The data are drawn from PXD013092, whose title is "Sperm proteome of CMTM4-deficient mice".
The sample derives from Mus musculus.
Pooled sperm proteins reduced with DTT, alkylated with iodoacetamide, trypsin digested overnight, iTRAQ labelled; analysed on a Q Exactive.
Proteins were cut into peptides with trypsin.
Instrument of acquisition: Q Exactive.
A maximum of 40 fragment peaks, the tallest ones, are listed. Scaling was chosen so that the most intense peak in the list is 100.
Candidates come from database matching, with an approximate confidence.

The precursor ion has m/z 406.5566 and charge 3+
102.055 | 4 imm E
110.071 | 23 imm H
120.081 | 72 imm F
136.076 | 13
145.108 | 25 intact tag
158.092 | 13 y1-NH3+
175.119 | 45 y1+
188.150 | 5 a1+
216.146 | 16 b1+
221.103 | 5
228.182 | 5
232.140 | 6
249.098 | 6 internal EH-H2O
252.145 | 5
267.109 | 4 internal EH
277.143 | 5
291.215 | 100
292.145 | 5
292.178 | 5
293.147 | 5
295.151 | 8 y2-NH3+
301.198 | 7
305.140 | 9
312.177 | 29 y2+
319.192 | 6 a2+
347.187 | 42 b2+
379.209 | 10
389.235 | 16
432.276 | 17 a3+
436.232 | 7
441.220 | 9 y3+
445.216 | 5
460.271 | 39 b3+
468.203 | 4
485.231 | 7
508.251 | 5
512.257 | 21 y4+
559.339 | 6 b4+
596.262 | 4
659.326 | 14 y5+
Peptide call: (itraq4)-AMLVFAEHR
Reliability: 0.99
Formula: C52[13C]3H88N15[15N]O13S | Explained intensity: 64% | Bond coverage: 8 of 8 | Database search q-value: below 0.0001 | Source protein: Lysosomal Pro-X carboxypeptidase (Prcp, Q7TMR0) | Protein's organism: Mus musculus | Neutral mass: 1216.648 Da | Order taken from the database: none